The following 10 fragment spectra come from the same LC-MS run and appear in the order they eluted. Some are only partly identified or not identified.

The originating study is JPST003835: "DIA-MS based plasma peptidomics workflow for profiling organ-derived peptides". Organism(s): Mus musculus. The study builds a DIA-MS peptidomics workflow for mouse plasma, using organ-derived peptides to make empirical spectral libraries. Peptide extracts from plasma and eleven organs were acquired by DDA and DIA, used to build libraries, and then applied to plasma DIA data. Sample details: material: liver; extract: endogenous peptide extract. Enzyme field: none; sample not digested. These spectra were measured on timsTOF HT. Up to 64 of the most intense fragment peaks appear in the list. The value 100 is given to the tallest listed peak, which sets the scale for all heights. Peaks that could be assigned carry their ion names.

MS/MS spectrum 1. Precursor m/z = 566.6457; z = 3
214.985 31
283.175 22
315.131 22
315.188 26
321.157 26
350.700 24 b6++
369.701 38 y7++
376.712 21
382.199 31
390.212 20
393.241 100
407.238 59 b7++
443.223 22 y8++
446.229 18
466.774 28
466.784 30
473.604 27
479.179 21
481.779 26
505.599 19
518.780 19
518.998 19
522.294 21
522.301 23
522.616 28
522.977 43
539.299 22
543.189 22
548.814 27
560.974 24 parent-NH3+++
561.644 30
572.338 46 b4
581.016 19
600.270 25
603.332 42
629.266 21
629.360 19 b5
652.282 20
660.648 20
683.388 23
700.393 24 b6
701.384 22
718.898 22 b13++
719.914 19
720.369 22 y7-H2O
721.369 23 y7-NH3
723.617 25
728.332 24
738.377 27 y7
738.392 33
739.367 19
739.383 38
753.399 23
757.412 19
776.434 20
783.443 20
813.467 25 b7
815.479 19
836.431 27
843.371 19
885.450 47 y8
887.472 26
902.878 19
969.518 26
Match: RTWKGAIFGGFKSKD
Probability correct: 90%

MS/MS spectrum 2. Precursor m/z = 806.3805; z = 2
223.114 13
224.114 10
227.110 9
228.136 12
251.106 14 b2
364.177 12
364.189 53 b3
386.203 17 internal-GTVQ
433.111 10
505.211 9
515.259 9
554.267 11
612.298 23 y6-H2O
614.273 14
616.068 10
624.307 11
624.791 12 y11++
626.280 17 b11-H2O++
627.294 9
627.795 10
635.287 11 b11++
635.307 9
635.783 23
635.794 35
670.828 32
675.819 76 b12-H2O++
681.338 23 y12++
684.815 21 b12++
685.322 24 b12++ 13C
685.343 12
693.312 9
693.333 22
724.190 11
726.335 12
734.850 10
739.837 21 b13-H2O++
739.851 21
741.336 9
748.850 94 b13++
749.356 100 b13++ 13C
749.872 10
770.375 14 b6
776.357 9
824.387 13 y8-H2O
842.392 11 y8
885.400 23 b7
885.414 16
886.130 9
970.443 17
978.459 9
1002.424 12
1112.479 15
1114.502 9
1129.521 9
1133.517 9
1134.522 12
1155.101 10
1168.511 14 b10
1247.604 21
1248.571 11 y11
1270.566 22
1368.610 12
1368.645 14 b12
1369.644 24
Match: SYIYDKDPEGTVQP
Probability correct: 99%

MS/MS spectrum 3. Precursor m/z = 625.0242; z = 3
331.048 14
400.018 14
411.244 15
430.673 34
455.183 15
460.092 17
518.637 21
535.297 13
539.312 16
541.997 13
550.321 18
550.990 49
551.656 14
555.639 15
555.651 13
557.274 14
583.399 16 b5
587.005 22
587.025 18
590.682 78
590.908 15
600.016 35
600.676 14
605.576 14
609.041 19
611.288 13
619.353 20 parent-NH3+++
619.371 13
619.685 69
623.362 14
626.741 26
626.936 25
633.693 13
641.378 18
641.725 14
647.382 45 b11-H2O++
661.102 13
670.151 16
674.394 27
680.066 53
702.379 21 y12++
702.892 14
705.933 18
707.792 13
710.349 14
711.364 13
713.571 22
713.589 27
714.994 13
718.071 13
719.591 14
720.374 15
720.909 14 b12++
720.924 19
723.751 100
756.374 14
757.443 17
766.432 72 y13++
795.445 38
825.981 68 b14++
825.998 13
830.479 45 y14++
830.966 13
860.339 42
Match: NVKKILESDRKEPLFG
Probability correct: 90%

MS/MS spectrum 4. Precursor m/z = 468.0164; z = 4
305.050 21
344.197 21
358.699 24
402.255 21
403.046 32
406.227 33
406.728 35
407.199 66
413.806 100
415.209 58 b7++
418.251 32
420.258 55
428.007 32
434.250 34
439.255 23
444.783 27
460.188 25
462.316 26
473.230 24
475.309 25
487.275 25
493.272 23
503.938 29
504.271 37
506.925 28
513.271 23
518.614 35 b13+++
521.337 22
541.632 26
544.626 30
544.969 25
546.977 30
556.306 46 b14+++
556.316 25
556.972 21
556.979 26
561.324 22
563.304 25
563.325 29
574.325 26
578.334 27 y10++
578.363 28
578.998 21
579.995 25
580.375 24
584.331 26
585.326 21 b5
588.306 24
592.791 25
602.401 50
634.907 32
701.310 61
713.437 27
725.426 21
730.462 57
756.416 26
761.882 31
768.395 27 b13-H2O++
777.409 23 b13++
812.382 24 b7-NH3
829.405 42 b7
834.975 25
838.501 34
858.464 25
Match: KNKDVEDPEKIKELIA
Probability correct: 90%

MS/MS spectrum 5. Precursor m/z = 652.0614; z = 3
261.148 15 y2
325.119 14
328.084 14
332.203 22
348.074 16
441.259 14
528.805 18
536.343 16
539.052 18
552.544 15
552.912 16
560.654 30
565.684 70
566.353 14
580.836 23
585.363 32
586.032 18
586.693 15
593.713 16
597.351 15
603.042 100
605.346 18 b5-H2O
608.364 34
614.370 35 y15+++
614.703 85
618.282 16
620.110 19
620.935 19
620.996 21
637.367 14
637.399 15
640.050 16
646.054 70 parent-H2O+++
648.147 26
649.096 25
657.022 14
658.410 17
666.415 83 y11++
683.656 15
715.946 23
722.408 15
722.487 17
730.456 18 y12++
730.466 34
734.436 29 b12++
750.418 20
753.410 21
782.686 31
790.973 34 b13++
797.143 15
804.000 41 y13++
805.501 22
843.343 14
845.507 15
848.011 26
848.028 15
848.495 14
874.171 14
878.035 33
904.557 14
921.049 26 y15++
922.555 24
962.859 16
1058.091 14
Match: LSFFKPTPKRHKILLE
Probability correct: 90%

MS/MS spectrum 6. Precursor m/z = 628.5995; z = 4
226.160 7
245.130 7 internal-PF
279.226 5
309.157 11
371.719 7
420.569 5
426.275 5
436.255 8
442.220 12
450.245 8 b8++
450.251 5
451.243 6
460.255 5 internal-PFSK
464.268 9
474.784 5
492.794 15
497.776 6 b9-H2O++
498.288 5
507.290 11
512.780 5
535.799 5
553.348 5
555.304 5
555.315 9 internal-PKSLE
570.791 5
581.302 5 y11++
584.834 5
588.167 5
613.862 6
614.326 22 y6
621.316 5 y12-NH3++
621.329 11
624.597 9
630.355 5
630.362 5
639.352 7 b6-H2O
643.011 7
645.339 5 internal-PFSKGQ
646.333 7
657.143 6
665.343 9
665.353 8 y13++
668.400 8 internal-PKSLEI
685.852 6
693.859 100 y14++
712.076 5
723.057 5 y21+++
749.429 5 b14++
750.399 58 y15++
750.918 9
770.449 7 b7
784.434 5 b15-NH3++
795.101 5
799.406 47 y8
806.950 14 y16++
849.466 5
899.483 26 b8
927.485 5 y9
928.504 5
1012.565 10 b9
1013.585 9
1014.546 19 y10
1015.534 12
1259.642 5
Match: [+42.0106]-SSKPKSLEIIGAPFSKGQPRGGVE
Probability correct: 90%

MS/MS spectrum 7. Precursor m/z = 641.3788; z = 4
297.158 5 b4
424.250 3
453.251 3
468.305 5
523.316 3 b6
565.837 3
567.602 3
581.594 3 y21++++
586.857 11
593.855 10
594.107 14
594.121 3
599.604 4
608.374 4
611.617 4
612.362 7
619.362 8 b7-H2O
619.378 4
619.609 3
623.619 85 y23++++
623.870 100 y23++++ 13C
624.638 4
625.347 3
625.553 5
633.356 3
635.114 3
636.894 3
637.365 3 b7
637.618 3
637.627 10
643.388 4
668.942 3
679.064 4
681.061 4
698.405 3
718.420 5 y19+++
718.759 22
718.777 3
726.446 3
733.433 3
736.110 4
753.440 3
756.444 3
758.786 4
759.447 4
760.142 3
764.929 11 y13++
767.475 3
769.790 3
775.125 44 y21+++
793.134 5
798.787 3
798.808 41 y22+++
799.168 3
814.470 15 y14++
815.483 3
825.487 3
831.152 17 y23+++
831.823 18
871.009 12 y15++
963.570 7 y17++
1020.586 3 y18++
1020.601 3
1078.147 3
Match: APAGILNGKLVSAQIRDRLKNQVT
Probability correct: 90%

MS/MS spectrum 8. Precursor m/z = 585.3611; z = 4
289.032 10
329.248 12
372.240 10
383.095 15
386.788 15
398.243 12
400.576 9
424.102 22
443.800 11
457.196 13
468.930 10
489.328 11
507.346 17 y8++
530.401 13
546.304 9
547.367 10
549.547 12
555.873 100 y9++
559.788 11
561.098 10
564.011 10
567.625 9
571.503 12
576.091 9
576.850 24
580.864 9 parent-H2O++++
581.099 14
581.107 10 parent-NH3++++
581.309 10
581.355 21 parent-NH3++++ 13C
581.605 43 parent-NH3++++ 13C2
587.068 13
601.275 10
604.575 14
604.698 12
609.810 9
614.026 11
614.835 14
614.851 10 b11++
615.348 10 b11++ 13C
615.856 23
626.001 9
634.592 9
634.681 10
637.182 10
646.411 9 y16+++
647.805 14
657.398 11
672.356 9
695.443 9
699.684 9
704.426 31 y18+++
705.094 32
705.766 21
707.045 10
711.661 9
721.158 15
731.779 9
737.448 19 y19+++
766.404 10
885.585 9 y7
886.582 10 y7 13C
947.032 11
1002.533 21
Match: KVSSLIERISDPKDLKKLLR
Probability correct: 90%

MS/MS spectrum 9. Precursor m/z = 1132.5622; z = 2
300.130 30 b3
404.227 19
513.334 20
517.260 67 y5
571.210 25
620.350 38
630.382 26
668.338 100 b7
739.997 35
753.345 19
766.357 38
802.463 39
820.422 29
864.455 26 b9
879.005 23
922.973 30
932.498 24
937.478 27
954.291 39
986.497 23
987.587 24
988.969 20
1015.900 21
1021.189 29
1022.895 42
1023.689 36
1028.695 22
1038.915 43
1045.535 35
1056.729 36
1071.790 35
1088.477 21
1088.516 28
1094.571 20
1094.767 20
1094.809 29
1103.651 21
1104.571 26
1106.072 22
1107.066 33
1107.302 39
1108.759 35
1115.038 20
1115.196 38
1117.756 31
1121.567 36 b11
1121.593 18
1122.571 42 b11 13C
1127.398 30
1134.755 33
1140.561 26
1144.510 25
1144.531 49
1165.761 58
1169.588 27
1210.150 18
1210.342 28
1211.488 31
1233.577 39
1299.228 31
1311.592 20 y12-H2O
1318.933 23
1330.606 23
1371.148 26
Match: ANNVPATPVAWPSQEGQNPSLS
Probability correct: 60%

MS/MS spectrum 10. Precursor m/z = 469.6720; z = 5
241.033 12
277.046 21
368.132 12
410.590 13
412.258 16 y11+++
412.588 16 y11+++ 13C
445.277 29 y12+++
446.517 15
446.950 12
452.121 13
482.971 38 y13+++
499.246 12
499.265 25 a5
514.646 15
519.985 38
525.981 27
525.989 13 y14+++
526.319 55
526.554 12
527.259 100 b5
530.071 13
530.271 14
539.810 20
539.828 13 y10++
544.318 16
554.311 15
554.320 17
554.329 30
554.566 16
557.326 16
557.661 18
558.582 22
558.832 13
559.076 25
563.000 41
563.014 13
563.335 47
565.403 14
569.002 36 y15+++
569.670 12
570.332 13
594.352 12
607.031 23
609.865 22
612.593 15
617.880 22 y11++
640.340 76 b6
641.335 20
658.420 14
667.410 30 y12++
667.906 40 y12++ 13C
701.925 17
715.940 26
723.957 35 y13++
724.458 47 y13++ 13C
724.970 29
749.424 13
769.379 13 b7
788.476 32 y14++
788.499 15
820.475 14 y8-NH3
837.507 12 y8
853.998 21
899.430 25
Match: [+42.0106]-ADRAALEELVRLQGAHVRGLK
Probability correct: 90%